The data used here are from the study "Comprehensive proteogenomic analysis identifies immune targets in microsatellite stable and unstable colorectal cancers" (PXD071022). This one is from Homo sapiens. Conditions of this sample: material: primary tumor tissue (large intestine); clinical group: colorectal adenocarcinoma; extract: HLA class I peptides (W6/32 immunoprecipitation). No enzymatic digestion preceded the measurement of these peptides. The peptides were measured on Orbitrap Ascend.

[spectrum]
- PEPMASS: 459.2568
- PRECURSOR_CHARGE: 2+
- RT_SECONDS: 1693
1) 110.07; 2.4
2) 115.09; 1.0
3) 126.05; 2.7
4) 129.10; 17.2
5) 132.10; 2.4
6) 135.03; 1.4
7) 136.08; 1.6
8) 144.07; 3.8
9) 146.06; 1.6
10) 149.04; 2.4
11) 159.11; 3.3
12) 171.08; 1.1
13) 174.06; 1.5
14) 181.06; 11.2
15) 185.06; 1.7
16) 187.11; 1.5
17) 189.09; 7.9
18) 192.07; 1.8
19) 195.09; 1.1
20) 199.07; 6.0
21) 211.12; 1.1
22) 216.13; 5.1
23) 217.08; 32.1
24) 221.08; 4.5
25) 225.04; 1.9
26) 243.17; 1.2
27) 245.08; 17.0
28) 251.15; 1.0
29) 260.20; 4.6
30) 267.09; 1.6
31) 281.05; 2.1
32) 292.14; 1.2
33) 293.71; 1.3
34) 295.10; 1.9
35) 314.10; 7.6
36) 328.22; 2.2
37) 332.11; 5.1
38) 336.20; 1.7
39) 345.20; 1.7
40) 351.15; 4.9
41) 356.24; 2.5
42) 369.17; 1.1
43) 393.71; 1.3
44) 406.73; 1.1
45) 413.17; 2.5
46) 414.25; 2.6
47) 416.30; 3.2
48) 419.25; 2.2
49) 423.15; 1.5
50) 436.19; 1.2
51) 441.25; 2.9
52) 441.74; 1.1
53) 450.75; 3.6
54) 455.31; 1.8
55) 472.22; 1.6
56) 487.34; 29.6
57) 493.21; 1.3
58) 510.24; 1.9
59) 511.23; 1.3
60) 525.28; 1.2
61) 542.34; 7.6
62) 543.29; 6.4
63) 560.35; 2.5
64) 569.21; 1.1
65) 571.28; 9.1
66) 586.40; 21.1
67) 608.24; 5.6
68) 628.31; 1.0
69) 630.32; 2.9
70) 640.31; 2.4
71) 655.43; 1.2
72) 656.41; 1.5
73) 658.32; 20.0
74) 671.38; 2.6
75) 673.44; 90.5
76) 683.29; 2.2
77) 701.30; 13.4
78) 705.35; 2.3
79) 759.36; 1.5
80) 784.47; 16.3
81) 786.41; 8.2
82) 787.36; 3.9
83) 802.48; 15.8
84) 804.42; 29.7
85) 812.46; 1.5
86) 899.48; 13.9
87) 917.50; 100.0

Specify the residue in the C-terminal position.
It is leucine or isoleucine (L/I).

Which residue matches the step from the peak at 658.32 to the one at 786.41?
Observed 128.09, residue mass 128.09, matched to lysine (K).

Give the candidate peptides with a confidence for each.
DESVARKL, very high

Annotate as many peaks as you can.
132.10: y1, 260.20: y2, 416.30: y3, 487.34: y4, 586.40: y5, 293.71: y5++, 673.44: y6, 802.48: y7, 245.08: b2, 332.11: b3, 658.32: b6, 786.41: b7, 393.71: b7++, 243.17: y2-NH3, 655.43: y6-H2O, 656.41: y6-NH3, 328.22: y6-H2O++, 784.47: y7-H2O, 314.10: b3-H2O, 413.17: b4-H2O, 640.31: b6-H2O, 217.08: a2, 630.32: a6, 450.75: p-NH3++, 917.50: p, 159.11: int. SV-CO, 187.11: int. SV, 356.24: int. ARK, 414.25: int. SVAR, 455.31: int. VARK

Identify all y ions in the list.
y1, y2, y3, y4, y5, y6 and y7.

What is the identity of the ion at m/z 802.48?
What appears at m/z 802.48 is y7, namely the last 7 residues (ESVARKL), charge 1+.

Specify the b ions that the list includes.
b2, b3, b6 and b7.

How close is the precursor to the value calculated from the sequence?
Calc. m/z 459.2562, error +1.4 ppm.